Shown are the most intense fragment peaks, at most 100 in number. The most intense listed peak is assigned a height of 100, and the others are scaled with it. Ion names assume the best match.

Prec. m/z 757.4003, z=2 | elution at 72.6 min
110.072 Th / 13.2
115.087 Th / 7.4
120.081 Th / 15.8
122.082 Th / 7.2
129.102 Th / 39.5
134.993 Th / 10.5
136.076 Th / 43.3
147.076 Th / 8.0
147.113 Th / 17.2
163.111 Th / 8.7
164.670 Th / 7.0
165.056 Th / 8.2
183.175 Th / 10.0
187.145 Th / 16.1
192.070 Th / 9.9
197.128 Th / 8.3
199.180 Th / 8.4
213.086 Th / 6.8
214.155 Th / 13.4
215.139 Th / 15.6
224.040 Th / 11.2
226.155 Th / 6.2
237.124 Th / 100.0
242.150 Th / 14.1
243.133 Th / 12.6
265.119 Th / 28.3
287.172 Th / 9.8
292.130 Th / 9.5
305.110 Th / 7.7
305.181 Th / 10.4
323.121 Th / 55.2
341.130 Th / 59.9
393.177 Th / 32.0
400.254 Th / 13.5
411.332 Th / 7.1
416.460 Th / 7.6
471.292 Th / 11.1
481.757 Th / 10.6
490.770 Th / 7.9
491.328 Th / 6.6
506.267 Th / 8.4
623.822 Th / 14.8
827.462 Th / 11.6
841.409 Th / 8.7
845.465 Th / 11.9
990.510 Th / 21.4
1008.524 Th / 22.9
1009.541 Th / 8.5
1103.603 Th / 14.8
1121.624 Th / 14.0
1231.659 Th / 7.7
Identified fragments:
237.124 → a_2
136.076 → immonium Y
129.102 → y_1-H2O
393.177 → b_3
265.119 → b_2
1008.524 → y_9
990.510 → y_9-H2O
147.113 → y_1
1103.603 → y_10-H2O
242.150 → int. QL
1121.624 → y_10
400.254 → y_4-H2O
214.155 → int. QL-CO
845.465 → y_8
827.462 → y_8-H2O
471.292 → y_5-H2O
305.181 → y_3
287.172 → y_3-H2O
292.130 → int. YQ
506.267 → b_4
1231.659 → y_11-H2O
Top candidate: TYQLYENLALSAK [99%]
Molecular formula: C69H108N16O22
Share of listed intensity explained: 54%
Cleavages seen: 6 of 12
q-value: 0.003
Protein: Porin (DFE_1517, A0A2Z6AYH9)
Residues: 394-406
Observed mass: 1512.786 Da

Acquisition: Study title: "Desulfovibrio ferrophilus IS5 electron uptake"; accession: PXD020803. In terms of species, the sample is from Desulfovibrio ferrophilus. Sample conditions: strain: IS5; material: whole cells. Enzymatic digestion was performed using trypsin. Recorded on Q Exactive HF.